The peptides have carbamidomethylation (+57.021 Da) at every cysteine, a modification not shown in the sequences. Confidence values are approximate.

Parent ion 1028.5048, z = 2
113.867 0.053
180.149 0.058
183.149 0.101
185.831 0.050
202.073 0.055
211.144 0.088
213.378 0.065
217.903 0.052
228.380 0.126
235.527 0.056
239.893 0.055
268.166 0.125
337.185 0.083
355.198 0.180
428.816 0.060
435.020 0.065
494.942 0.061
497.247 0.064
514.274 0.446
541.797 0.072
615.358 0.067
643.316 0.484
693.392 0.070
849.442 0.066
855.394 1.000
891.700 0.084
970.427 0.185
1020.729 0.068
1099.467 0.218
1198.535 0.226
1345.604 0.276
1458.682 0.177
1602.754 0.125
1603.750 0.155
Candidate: VGSPLGSLFVEDPDEPQNR (99%)
Precursor mass error: +2.0 ppm | Precursor neutral mass: 2054.995 Da
Interpreted peaks:
113.867 0.053 [unknown]
180.149 0.058 [unknown]
183.149 0.101 [PL-CO internal]
185.831 0.050 [unknown]
202.073 0.055 [unknown]
211.144 0.088 [PL internal]
213.378 0.065 [unknown]
217.903 0.052 [unknown]
228.380 0.126 [unknown]
235.527 0.056 [unknown]
239.893 0.055 [unknown]
268.166 0.125 [PLG internal]
337.185 0.083 [unknown]
355.198 0.180 [GSPL internal]
428.816 0.060 [unknown]
435.020 0.065 [unknown]
494.942 0.061 [unknown]
497.247 0.064 [y4-NH3]
514.274 0.446 [y4]
541.797 0.072 [unknown]
615.358 0.067 [unknown]
643.316 0.484 [y5]
693.392 0.070 [b8-H2O]
849.442 0.066 [unknown]
855.394 1.000 [y7]
891.700 0.084 [unknown]
970.427 0.185 [y8]
1020.729 0.068 [unknown]
1099.467 0.218 [y9]
1198.535 0.226 [y10]
1345.604 0.276 [y11]
1458.682 0.177 [y12]
1602.754 0.125 [y14]
1603.750 0.155 [y14 iso1]

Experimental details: Enzyme: trypsin. What were the spectra measured on? Q Exactive.